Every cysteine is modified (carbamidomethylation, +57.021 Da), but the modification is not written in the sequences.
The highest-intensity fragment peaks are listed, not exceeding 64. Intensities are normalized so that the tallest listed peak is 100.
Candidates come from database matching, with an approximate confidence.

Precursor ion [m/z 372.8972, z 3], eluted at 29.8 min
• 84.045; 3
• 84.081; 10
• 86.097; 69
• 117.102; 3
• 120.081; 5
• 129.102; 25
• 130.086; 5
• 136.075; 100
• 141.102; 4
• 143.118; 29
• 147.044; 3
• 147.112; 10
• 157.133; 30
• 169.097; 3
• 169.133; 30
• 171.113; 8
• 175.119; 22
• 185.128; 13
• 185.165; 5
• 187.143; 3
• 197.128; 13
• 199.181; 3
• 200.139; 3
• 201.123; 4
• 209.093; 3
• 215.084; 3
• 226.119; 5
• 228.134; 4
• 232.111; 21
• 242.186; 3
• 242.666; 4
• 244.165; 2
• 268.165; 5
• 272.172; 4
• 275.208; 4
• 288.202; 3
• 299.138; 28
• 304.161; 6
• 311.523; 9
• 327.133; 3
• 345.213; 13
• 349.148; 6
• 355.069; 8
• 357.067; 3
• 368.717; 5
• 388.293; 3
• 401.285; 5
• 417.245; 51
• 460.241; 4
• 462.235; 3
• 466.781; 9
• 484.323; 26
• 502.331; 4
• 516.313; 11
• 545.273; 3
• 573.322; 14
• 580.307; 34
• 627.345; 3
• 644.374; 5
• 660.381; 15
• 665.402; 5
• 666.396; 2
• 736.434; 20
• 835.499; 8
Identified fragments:
m/z 147.112: y(1) +K
m/z 275.208: y(2) +K
m/z 388.293: y(3) +I
m/z 502.331: y(4) +N
m/z 665.402: y(5) +Y
m/z 736.434: y(6) +A
m/z 368.717: y(6)^2+
m/z 835.499: y(7) +V
m/z 466.781: y(8)^2+ +P
m/z 311.523: y(8)^3+
m/z 185.128: b(2) +LA
m/z 129.102: y(1)-H2O
m/z 130.086: y(1)-NH3
m/z 484.323: y(4)-H2O
m/z 157.133: a(2)
m/z 268.165: internal APV
m/z 349.148: internal AYN
m/z 462.235: internal AYNI
m/z 545.273: internal PVAYN
m/z 84.081: immonium K-NH3
m/z 86.097: immonium L/I
m/z 136.075: immonium Y
Best hit: LAPVAYNIKK
Match probability: 0.99
Competing matches: none in contention
Molecular formula: C53H89N13O13; Calculated monoisotopic mass: 1115.6703 Da; Error: -0.5 ppm; Intensity explained: 48%; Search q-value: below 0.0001; Protein match: Elongation factor 1-delta (100117276, A0A7M7LIX1); Taxon: Nasonia vitripennis; Precursor neutral mass: 1115.670 Da; Residues whose order the peaks leave open: L1-A2

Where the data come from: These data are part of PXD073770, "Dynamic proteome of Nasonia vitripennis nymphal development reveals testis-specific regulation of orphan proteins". Sample from Nasonia vitripennis. The proteins were cleaved with trypsin. Instrument | Q Exactive HF.